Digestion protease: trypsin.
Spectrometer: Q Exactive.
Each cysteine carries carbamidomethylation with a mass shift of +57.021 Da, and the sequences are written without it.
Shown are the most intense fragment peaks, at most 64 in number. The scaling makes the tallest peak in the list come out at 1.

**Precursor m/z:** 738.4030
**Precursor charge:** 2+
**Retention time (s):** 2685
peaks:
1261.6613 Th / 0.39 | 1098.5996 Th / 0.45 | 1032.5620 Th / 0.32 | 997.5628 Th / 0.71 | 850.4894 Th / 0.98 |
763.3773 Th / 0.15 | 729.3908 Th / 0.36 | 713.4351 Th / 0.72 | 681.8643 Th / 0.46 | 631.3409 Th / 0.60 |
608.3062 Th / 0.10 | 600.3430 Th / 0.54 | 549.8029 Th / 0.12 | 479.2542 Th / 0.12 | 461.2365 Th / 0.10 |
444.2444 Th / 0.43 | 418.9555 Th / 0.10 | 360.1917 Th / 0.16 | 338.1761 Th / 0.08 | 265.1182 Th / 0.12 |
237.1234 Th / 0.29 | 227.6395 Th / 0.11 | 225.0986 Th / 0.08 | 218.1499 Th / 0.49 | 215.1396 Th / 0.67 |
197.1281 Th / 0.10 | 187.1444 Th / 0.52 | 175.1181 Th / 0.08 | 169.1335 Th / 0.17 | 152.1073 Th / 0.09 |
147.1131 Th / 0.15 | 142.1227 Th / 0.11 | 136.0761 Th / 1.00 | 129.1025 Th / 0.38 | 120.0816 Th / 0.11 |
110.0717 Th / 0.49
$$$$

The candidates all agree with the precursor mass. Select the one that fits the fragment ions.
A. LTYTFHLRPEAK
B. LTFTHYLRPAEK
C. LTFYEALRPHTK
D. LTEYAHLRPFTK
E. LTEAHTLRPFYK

The peptide is LTYTFHLRPEAK (A).

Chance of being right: 99%
Assigned peaks: imm(H) (110.0717), imm(F) (120.0816), y1-H2O (129.1025), imm(Y) (136.0761), y1 (147.1131), a2 (187.1444), b2-H2O (197.1281), b2 (215.1396), y2 (218.1499), internal TY-CO (237.1234), internal TY (265.1182), b3-H2O (360.1917), y4 (444.2444), b4-H2O (461.2365), b4 (479.2542), y9^2+ (549.8029), y5 (600.3430), b5-H2O (608.3062), y10^2+ (631.3409), y11^2+ (681.8643), y6 (713.4351), precursor-H2O^2+ (729.3908), b6 (763.3773), y7 (850.4894), y8 (997.5628), b8 (1032.5620), y9 (1098.5996), y10 (1261.6613)